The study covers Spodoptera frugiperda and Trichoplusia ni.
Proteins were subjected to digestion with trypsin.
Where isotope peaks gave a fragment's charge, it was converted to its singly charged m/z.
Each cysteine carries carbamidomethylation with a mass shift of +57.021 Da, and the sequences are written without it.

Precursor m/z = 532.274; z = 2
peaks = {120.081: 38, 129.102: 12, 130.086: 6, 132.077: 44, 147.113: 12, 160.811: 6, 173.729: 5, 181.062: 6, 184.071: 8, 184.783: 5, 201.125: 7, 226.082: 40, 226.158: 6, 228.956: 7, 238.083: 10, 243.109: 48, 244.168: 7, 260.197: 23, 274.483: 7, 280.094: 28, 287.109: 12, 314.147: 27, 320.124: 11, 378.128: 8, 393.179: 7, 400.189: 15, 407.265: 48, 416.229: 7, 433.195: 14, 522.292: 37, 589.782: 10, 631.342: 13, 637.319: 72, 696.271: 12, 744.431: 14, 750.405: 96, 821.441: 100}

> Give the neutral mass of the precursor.
The calculation (m/z − 1.00728) × 2 returns 1062.533 Da.

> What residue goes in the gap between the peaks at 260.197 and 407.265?
Taking the difference yields 147.068, in agreement with phenylalanine (F), residue mass 147.068.

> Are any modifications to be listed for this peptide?
Yes, this peptide carries deamidation on N6.

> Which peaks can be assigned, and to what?
| m/z | ion |
|---|---|
| 120.081 | F immonium |
| 129.102 | y1-H2O |
| 130.086 | y1-NH3 |
| 147.113 | y1 |
| 226.082 | b2-NH3 |
| 243.109 | b2 |
| 260.197 | y2 |
| 314.147 | b3 |
| 378.128 | internal-DN(deam)F |
| 407.265 | y3 |
| 522.292 | y4 |
| 637.319 | y5 |
| 750.405 | y6 |
| 821.441 | y7 |

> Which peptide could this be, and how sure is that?
NQAIDN(deam)FLK
Confidence: very high, 99%

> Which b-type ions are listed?
b2 and b3.

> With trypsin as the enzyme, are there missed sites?
None.

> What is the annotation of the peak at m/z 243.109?
The peak at m/z 243.109 is the ion b2, which here means the first 2 residues (NQ), charge 1+.